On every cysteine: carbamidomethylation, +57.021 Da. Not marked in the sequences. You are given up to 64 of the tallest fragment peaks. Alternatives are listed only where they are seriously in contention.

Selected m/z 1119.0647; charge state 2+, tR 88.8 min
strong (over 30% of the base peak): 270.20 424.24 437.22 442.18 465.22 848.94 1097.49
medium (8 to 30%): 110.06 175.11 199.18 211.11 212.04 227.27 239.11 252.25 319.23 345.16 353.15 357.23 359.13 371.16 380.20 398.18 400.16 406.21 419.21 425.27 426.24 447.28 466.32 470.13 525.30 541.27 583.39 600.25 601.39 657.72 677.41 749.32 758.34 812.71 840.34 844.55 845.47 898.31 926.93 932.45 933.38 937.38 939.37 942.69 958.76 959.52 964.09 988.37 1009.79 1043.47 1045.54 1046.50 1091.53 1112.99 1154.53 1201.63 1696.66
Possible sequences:
1. (ac)-VQTAVPGTSTVSQFDNAFGIR (0.40)
Peak assignments: 175.11 -> y1+, 345.16 -> y3+, 939.37 -> y8+, 1154.53 -> y10+, 1696.66 -> y16+, 848.94 -> y16++, 371.16 -> b3+, 442.18 -> b4+, 541.27 -> b5+, 252.25 -> b2-H2O+, 353.15 -> b3-H2O+, 424.24 -> b4-H2O+, 270.20 -> b2+ or y2-H2O+, 677.41 -> y6+ or b7-H2O+

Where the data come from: The sample was obtained from Salmonella phage SPN3US. Sample details: material: cells; medium: M9CA medium with glucose. The protein sample was treated with trypsin for digestion. The measurements were made on Orbitrap Fusion Lumos. MS2 resolution: low (0.5 m/z tolerance).